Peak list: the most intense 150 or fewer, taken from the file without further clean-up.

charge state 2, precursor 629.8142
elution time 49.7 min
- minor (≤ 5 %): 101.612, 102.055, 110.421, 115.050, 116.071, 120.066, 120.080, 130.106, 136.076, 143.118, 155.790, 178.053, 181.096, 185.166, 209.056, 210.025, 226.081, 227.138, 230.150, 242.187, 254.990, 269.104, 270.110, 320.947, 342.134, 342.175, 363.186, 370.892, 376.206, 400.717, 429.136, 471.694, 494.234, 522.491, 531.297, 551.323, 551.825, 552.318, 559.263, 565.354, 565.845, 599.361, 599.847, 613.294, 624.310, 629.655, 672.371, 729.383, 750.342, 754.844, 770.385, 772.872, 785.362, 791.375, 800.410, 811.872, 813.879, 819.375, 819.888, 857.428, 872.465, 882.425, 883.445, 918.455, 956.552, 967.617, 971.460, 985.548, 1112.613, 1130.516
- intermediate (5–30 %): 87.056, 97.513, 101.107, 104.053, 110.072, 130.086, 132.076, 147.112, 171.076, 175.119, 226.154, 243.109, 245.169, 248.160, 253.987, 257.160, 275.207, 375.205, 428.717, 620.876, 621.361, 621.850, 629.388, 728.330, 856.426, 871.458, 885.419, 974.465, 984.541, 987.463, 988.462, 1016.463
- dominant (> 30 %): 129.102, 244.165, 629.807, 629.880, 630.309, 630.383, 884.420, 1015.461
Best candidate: GGGIGDRDGVMPK, 0.99
Mods: none
Calculated mass: 1257.6136 Da
Error: +0.2 ppm
Share of listed intensity explained: 51%
Observed mass: 1257.614 Da
Peak assignments:
y1+ 147.112
y2+ 244.165
y3+ 375.205
y5+ 531.297
y9+ 974.465
b2+ 115.050
b5+ 342.175
b7+ 613.294
b8+ 728.330
b9+ 785.362
b10+ 884.420
b11+ 1015.461
y1-H2O+ 129.102
y1-NH3+ 130.086
y2-H2O+ 226.154
y2-NH3+ 227.138
a2+ 87.056
a10+ 856.426
a11+ 987.463
imm K 101.107
imm M 104.053
y1-H2O+ iso1 130.106
y2+ iso1 245.169
y3+ iso1 376.206
a10+ iso1 857.428
b10+ iso1 885.419
a11+ iso1 988.462
b11+ iso1 1016.463

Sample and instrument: Species in the dataset: Homo sapiens and Mus musculus. Digestion enzyme: trypsin. Instrument used: Q Exactive.